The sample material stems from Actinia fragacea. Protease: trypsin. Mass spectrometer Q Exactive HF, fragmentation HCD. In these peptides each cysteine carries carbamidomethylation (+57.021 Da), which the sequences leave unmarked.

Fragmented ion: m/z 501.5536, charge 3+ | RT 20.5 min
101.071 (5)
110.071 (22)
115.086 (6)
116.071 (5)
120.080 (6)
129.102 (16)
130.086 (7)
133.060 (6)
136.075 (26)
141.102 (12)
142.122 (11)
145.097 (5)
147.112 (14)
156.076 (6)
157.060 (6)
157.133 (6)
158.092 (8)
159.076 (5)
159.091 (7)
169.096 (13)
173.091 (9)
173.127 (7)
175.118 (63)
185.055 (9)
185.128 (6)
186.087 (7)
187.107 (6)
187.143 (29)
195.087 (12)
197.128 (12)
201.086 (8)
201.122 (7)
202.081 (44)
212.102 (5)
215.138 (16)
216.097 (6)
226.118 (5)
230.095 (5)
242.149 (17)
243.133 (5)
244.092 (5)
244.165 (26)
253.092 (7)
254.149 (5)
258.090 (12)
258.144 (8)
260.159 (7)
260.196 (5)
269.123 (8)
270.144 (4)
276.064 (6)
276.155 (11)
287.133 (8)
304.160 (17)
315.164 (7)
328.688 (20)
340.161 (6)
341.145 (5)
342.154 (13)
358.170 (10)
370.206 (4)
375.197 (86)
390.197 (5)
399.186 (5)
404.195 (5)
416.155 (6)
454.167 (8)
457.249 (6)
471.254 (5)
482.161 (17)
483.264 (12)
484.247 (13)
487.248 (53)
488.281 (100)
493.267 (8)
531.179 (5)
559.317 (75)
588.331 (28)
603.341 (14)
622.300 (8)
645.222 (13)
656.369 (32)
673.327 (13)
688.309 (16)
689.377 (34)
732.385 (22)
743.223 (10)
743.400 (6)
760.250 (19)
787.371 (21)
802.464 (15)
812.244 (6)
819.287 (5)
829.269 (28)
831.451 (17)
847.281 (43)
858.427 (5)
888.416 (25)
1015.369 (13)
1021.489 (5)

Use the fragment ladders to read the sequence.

The neutral mass is 1501.639 Da for the 3+ precursor at m/z 501.5536.

y ions: C-terminus first, starting mass water plus a proton (19.018):
y1 175.118: +156.100 = R
y2 304.160: +129.042 = E
y3 375.197: +71.037 = A
y4 488.281: +113.084 = L/I
y5 559.317: +71.036 = A
y6 656.369: +97.052 = P
y7 743.400: +87.031 = S
y8 858.427: +115.027 = D
y9 1021.489: +163.062 = Y
Step from the last y ion to MH+: 481.16 = a gap, not read here

b series | from N-terminus | start H+ (1.007):
b 482.161: +481.154 = a gap, not read here
b 645.222: +163.061 = Y
b 760.250: +115.028 = D
b 847.281: +87.031 = S
b 1015.369: +168.088 = a mass that would fit A + P

Sequence with mass gaps: <gap 481.154>YDSPALAER. Mass does not tell L from I, so L stands for either.

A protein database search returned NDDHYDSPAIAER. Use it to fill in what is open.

Gap 481.154 -> NDDH (481.156)
Its calculated mass is 1501.643 Da, and the precursor gives 1501.639.

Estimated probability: 99%
Peak assignments: 488.28 is y4 | 375.20 is y3 | 559.32 is y5 | 175.12 is y1 | 202.08 is a2 | 847.28 is b7 | 656.37 is y6 | 829.27 is b7-H2O | 136.08 is immonium Y | 110.07 is immonium H | 328.69 is y6^2 | 760.25 is b6 | 482.16 is b4 | 304.16 is y2 | 169.10 is int(PA) | 1015.37 is b9 | 645.22 is b5 | 141.10 is int(PA-CO) | 358.17 is y3-NH3 | 743.22 is b6-NH3 | 173.09 is int(AE-CO) | 287.13 is y2-NH3 | 454.17 is a4 | 158.09 is y1-NH3 | 201.09 is int(AE) | 253.09 is int(DH) | 185.13 is int(AI) | 416.16 is int(DHY) | 157.13 is int(AI-CO) | 743.40 is y7 | 819.29 is a7 | 858.43 is y8 | 471.25 is y4-NH3 | 531.18 is int(DDHY) | 1021.49 is y9